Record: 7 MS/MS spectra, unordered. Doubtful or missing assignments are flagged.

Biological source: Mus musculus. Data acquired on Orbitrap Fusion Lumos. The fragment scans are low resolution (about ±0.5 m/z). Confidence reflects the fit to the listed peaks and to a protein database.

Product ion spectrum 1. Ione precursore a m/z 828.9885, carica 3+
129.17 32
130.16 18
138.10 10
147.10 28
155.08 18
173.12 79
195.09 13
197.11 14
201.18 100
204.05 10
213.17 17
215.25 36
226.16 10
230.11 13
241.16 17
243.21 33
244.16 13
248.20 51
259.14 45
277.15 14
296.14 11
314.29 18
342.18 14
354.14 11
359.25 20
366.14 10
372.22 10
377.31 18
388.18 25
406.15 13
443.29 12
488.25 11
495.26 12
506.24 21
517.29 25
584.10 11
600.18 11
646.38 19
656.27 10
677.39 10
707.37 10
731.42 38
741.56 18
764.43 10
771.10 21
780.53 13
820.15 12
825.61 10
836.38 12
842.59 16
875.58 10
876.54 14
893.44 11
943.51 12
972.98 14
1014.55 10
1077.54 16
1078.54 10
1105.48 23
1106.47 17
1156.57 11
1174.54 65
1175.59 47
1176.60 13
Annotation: y(1) 147.10 | y(2) 248.20 | y(3) 377.31 | y(4) 506.24 | y(6) 764.43 | y(7) 893.44 | b(2) 201.18 | b(3) 314.29 | b(4) 443.29 | y(1)-H2O 129.17 | y(3)-H2O 359.25 | y(9)-H3PO4 1077.54 | y(10)-H3PO4 1174.54 | y(16)-H3PO4++ 972.98 | a(2) 173.12 | b(11)++ or y(11)-H3PO4++ 656.27 | y(9)-H3PO4 isotope 1078.54 | y(10)-H3PO4 isotope 1175.59
Sequence: AELEEM[Oxidation]EEVHPS[Phospho]DEEEEETK [99%]

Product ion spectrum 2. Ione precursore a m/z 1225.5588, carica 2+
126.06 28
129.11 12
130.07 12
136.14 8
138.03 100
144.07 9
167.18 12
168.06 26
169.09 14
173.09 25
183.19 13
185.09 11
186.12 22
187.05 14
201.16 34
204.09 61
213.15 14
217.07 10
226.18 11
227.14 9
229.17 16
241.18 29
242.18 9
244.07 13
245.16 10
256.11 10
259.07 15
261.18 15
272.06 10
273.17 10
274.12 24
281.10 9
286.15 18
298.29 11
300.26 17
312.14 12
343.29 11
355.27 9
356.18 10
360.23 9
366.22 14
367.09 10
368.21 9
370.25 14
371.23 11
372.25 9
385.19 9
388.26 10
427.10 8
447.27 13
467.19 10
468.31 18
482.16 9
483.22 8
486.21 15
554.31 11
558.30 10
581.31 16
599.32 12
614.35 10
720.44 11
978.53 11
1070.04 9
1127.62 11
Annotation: none
Sequence: no reliable match

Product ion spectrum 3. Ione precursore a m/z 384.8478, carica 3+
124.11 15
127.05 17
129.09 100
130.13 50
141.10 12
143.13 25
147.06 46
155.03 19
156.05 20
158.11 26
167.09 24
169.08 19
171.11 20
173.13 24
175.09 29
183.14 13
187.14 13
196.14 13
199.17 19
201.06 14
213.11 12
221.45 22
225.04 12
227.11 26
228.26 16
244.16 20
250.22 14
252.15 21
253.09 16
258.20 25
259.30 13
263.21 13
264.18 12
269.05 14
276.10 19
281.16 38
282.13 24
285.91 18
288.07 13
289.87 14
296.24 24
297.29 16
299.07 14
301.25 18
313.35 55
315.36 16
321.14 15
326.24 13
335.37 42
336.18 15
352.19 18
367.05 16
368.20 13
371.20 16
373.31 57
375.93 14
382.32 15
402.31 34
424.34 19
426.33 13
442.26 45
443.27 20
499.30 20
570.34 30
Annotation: y(1) 147.06 | y(2) 276.10 | y(3) 373.31 | y(1)-H2O 129.09 | y(4)-H3PO4 442.26 | a(2) or b(3)++ 158.11
Sequence: NAEAVKS[Phospho]PEK [99%]

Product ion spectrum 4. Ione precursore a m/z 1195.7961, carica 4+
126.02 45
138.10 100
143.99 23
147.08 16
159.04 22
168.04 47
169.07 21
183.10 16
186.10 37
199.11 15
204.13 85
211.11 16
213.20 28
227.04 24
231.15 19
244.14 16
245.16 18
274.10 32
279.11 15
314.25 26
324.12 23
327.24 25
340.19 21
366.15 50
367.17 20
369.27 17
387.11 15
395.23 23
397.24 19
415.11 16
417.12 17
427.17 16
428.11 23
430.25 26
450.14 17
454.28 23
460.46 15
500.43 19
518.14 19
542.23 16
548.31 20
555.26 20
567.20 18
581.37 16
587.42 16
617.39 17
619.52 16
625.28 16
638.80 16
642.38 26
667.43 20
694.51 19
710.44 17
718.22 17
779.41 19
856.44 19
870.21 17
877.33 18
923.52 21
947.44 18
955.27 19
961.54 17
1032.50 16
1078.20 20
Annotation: none
Sequence: no reliable match

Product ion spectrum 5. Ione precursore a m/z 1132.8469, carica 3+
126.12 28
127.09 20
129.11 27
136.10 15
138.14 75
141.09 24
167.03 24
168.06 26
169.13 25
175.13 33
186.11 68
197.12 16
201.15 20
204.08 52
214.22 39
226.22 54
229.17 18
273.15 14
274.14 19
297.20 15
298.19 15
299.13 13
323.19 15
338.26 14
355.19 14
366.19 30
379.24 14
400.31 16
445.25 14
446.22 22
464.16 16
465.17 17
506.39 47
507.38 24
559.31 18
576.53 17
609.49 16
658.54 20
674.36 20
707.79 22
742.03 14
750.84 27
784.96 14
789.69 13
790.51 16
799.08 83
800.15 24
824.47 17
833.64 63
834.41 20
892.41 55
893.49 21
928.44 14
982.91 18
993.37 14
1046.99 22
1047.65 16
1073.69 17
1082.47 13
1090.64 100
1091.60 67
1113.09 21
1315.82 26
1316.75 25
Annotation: none
Sequence: unassigned

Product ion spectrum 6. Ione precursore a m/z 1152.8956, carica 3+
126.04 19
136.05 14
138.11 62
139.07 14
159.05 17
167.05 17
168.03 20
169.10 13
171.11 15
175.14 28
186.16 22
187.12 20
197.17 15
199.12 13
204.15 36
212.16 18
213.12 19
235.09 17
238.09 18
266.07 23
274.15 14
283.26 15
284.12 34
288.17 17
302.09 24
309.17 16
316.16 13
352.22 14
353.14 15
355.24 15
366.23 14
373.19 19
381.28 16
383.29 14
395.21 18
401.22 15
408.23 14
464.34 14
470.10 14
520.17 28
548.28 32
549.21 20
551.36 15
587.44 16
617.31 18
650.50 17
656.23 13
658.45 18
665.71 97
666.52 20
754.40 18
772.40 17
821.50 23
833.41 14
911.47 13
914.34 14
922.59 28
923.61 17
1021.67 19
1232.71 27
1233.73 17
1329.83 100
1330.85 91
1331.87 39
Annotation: none
Sequence: unassigned

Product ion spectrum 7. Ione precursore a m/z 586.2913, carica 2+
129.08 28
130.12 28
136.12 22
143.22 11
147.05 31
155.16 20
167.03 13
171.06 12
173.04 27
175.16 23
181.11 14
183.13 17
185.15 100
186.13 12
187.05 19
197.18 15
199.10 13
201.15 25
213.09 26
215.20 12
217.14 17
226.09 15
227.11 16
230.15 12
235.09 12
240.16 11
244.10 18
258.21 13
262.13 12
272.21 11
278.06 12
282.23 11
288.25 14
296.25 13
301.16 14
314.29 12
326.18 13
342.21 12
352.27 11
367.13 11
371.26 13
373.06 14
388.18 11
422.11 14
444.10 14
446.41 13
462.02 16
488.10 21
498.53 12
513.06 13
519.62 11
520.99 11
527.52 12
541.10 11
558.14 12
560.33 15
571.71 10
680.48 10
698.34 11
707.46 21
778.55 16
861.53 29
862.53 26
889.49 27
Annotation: y(1) 147.05 | y(4) 446.41 | y(5) 560.33 | y(6) 707.46 | y(7) 778.55 | b(2) 213.09 | y(1)-H2O 129.08 | y(8)-H3PO4 861.53 | b(3)-H3PO4 296.25 | b(4)-H3PO4 367.13 | a(2) 185.15
Sequence: VIT[Phospho]AFNEGLK [98%]